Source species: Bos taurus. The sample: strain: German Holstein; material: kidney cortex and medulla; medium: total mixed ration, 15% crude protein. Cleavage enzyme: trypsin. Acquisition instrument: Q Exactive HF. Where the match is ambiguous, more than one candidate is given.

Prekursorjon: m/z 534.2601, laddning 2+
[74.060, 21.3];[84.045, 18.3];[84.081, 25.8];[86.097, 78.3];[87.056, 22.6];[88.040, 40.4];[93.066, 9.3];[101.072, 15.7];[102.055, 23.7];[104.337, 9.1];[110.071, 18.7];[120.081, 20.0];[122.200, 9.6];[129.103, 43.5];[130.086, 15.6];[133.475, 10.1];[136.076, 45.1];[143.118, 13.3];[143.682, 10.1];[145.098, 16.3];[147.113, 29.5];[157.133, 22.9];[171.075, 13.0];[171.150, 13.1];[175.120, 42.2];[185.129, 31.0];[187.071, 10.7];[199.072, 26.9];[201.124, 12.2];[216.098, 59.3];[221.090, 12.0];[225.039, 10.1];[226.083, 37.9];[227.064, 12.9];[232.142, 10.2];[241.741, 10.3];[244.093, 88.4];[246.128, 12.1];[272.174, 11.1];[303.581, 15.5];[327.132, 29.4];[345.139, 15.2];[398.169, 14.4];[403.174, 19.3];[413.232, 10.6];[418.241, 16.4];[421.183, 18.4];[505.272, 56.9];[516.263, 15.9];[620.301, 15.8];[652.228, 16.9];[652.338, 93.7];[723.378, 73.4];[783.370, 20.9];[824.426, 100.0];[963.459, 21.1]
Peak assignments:
ion	m/z
y1	175.12
y2	232.14
y4	418.24
y5	505.27
y6	652.34
y7	723.38
y8	824.43
b2	244.09
b3	345.14
b2-H2O	226.08
b2-NH3	227.06
b3-H2O	327.13
b4-H2O	398.17
a1	87.06
a2	216.10
imm. T	74.06
imm. E-H2O	84.05
imm. E	102.06
imm. F	120.08
Matches:
1. NETAFSSVGR [99%]
Modifications: none
Theoretical neutral mass: 1066.5043 Da
Precursor mass error: +1.2 ppm
Share of listed intensity explained: 51%
Cleavages seen: 7 of 9
Taxon: Bos taurus
Observed mass: 1066.506 Da
Order not fixed by the main ion series: N1-E2, S7-V8